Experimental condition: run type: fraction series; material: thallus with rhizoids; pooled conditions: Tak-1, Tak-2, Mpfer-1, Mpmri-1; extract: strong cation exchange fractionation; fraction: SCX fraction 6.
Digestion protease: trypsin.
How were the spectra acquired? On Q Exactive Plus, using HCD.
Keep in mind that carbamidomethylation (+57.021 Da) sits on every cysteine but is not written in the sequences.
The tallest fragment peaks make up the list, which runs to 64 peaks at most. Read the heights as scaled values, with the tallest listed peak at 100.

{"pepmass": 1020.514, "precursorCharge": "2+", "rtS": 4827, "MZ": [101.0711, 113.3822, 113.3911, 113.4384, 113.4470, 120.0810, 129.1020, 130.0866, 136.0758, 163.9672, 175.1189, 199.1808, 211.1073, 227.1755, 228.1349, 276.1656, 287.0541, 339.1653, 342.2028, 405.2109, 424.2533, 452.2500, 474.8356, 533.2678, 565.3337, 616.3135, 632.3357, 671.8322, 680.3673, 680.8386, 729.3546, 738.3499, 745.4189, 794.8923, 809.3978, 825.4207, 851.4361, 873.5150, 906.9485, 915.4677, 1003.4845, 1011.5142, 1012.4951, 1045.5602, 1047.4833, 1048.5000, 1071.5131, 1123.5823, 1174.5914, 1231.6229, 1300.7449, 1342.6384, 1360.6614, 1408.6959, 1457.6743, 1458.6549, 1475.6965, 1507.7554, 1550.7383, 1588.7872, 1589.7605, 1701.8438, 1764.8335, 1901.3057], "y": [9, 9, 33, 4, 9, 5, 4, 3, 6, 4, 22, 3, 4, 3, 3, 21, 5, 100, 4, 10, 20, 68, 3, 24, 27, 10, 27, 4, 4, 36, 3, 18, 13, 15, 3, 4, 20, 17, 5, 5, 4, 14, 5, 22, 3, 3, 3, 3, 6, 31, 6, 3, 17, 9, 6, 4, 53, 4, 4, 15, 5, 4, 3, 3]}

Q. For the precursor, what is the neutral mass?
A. 2039.013 Da. Working: subtract the proton mass 1.00728 from the m/z, then multiply by 2.

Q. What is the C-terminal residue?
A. Arginine [R].

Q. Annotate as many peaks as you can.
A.
mz,ion
339.17,b3
452.25,b4
1475.70,y13
680.84,y12^2+
1231.62,y11
632.34,y5
565.33,b5
533.27,y4
175.12,y1
1045.56,y9
276.17,y2
851.44,y15^2+
424.25,a4
738.35,y13^2+
873.52,y7
1360.66,y12
1588.79,y14
794.89,y14^2+
1011.51,parent-H2O^2+
745.42,y6
616.31,y11^2+
405.21,y3
1408.70,b13
101.07,imm Q
1174.59,y10
1457.67,y13-H2O
906.95,y16-NH3^2+
915.47,y16^2+
671.83,y12-H2O^2+
1507.76,b14
1458.65,y13-NH3
680.37,b6
211.11,b2
1701.84,y15
342.20,internal-LID
809.40,b7
729.35,y13-H2O^2+
227.18,internal-LI
199.18,internal-LI-CO
228.13,internal-VQ

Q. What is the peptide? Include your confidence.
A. [Gln->pyro-Glu]-QVQLIDEGEGDKIVQETR - high

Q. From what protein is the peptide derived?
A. Glutamyl-tRNA(Gln) amidotransferase subunit B, chloroplastic/mitochondrial (GATB, A0A176WMY5), residues 342 to 359.